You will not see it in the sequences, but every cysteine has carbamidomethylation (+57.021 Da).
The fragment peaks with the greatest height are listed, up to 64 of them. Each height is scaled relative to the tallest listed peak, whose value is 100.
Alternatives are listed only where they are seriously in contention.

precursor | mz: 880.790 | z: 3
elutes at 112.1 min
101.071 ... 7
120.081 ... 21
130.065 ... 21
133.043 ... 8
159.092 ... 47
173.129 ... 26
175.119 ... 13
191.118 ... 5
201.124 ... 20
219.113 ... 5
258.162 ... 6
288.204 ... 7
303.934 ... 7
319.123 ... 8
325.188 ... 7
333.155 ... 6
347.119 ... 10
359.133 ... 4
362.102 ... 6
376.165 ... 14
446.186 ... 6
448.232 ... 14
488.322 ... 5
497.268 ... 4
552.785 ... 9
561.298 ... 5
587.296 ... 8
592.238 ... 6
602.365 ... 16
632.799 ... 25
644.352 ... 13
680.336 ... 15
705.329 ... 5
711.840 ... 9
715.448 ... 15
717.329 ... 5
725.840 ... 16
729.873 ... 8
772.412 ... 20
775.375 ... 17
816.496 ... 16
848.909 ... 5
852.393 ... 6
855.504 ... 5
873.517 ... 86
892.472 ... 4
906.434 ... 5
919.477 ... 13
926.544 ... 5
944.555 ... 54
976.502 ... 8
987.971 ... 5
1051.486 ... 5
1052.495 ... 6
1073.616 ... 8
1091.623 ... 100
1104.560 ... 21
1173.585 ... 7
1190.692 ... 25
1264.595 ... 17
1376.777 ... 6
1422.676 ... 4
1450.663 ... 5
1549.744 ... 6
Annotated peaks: Q immonium 101.071, F immonium 120.081, C(cam) immonium 133.043, W immonium 159.092, int. TV-CO 173.129, y1 175.119, int. FA-CO 191.118, int. TV 201.124, int. FA 219.113, y2 288.204, int. CW-CO 319.123, int. PVQ 325.188, int. QFG 333.155, int. CW 347.119, int. CWV 446.186, b4 448.232, y4 488.322, b10++ 552.785, y5 602.365, b11++ 632.799, b6 644.352, y6 715.448, b12-NH3++ 717.329, b12++ 725.840, b7 772.412, b13++ 775.375, y7 816.496, b14++ 848.909, y8-H2O 855.504, y8 873.517, b8 919.477, y9-H2O 926.544, y9 944.555, b9 976.502, y10-H2O 1073.616, y10 1091.623, b10 1104.560, y11 1190.692, b11 1264.595, y12 1376.777, a12 1422.676, b12 1450.663, b13 1549.744
Suggested sequence: SGFRPVQFGQCWVFAGTLNTVLR
P(correct): 0.99
Could also be: none in contention
Elemental formula: C121H182N34O31S
Calculated mass: 2639.3431 Da
Bonds covered: 17 of 22
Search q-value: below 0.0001
Source protein: Protein-glutamine gamma-glutamyltransferase E (Tgm3, Q08189)
Measured neutral mass: 2639.348 Da

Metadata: Sample: Mus musculus. Experimental condition: genotype: wild type; health: healthy. The sample was digested using trypsin. Instrument: Q Exactive HF-X; fragmentation: HCD.